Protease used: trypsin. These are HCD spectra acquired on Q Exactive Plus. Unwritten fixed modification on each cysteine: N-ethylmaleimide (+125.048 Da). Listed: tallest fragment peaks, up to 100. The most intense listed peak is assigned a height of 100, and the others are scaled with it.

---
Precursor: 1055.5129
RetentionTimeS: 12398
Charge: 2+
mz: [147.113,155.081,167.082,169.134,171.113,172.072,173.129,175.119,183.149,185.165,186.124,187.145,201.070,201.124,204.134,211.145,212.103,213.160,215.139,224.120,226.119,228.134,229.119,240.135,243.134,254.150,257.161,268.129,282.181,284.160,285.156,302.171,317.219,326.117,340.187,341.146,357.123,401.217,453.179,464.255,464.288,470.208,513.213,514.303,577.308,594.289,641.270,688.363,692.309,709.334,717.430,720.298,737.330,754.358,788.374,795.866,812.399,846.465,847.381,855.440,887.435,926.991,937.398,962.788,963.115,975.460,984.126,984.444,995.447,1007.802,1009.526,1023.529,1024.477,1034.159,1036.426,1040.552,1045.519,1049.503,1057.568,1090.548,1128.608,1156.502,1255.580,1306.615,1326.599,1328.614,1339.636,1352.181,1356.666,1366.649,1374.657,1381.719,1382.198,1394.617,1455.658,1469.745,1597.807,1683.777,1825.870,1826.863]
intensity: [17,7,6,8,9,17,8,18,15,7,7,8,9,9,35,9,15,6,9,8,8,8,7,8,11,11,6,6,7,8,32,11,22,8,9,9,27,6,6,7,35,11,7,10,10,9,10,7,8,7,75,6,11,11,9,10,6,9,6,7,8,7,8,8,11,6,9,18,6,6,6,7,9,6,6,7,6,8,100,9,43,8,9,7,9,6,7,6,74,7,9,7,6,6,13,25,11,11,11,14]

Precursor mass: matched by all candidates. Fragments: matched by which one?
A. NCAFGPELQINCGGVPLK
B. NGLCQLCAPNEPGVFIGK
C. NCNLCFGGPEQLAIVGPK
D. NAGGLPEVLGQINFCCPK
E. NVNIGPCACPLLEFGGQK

NGLCQLCAPNEPGVFIGK (B).

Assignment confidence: 99%
Fragment annotation:
| m/z | ion |
|---|---|
| 147.113 | y1 |
| 155.081 | internal-PG |
| 171.113 | internal-GL |
| 172.072 | b2 |
| 186.124 | y2-H2O |
| 204.134 | y2 |
| 212.103 | internal-PN |
| 254.150 | internal-PGV |
| 257.161 | a3 |
| 268.129 | b3-NH3 |
| 285.156 | b3 |
| 317.219 | y3 |
| 341.146 | internal-PNE |
| 357.123 | internal-CQ |
| 401.217 | internal-PGVF |
| 464.288 | y4 |
| 470.208 | internal-LCQ |
| 513.213 | b4 |
| 514.303 | internal-PGVFI |
| 594.289 | internal-PNEPGV |
| 641.270 | b5 |
| 717.430 | y7 |
| 737.330 | b6-NH3 |
| 754.358 | b6 |
| 846.465 | y8 |
| 1036.426 | b8-NH3 |
| 1040.552 | y10-NH3 |
| 1057.568 | y10 |
| 1128.608 | y11 |
| 1339.636 | y12-NH3 |
| 1356.666 | y12 |
| 1469.745 | y13 |
| 1597.807 | y14 |
| 1825.870 | y15 |
| 1826.863 | y15+i |